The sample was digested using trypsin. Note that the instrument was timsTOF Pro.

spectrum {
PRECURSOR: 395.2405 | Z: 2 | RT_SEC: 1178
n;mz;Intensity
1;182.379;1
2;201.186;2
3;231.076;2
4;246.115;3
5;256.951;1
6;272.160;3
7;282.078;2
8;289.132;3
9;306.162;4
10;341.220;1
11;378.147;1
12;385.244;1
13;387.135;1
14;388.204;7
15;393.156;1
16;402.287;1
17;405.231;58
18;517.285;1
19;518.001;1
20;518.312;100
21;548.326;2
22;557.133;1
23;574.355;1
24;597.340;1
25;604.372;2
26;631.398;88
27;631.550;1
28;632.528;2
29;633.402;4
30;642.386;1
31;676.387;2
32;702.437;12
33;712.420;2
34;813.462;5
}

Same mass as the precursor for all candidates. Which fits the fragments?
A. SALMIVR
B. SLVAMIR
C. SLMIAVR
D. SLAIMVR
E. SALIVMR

E

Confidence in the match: 90%
Explained peaks: 272.160 (b3), 289.132 (y2-NH3), 306.162 (y2), 385.244 (b4), 388.204 (y3-NH3), 405.231 (y3), 518.312 (y4), 597.340 (b6-H2O), 631.398 (y5), 702.437 (y6)